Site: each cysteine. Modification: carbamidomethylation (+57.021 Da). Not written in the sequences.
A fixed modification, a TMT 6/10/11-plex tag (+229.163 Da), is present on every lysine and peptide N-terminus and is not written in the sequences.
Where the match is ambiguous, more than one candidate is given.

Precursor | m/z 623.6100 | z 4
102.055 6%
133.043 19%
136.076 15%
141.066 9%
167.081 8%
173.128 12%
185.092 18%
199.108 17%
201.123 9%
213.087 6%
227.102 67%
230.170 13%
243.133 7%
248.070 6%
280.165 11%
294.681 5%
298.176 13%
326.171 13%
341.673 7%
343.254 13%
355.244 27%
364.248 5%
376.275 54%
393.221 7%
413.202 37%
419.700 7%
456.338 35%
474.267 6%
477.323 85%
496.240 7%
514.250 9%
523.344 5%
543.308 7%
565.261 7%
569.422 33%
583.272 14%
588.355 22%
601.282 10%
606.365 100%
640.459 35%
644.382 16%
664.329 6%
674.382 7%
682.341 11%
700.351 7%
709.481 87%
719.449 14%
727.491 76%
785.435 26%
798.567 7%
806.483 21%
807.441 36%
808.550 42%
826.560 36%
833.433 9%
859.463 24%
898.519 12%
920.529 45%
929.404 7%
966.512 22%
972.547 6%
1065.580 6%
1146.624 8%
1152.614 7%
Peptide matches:
1. LIIASVPSLDTSVCSIETK (80%)
2. LIIASVPSLDTSVCSLETK (20%)
The I/L forms fit the peaks equally well.
Peak assignments (first sequence):
- E immonium, 102.055
- C(cam) immonium, 133.043
- int(PS-H2O), 167.081
- int(SL-CO), 173.128
- int(PS), 185.092
- int(SL), 201.123
- whole tag, 230.170
- int(IE), 243.133
- int(CS), 248.070
- int(PSL-H2O), 280.165
- y3-H2O²⁺, 294.681
- int(PSL), 298.176
- b1, 343.254
- y1, 376.275
- int(PSLD), 413.202
- b2, 456.338
- y2, 477.323
- int(PSLDT), 514.250
- b3, 569.422
- y3-H2O, 588.355
- int(PSLDTS), 601.282
- y3, 606.365
- b4, 640.459
- b5-H2O, 709.481
- y4, 719.449
- b5, 727.491
- a6, 798.567
- y5, 806.483
- b6-H2O, 808.550
- b6, 826.560
- y13²⁺, 833.433
- y6, 966.512
- y7, 1065.580
- y8, 1152.614
Likely interfering peptide: QNALEILGQSLGEIR [z=3] - y4 474.267, b3 543.308, y6 674.382, b5 785.435, y8 859.463, b6 898.519, y9 972.547

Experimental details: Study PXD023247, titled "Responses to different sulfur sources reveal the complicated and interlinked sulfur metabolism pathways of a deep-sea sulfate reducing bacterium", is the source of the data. Origin (species): Oceanidesulfovibrio marinus. Recorded for this sample: run type: fraction series; strain: CS1; material: cells. Protease: trypsin. Spectra were recorded on Q Exactive Plus using HCD fragmentation.